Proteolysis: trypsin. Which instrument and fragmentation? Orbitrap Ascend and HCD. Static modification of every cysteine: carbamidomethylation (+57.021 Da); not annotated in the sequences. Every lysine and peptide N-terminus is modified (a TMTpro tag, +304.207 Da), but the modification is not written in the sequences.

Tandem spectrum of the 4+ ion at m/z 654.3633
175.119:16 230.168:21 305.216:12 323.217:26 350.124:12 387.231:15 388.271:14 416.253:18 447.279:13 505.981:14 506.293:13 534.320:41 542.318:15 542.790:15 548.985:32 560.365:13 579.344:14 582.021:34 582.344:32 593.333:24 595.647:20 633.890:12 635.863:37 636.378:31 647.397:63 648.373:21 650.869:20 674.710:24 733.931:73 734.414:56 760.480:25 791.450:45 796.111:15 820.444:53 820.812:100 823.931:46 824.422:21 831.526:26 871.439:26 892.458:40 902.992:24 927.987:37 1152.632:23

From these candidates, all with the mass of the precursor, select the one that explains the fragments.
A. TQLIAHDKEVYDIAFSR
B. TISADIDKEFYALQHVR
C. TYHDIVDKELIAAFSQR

Selected: A, TQLIAHDKEVYDIAFSR.

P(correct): 99%
Identified fragments:
ion	m/z
b3	647.397
y11++	823.931
b2	534.320
y12++	892.458
y13++	927.987
b10+++	582.021
b9+++	548.985
b11+++	636.378
b5	831.526
y7	871.439
b4	760.480
b12+++	674.710
y5	593.333
y1	175.119
b7++	542.318
b8+++	505.981
tag ion	305.216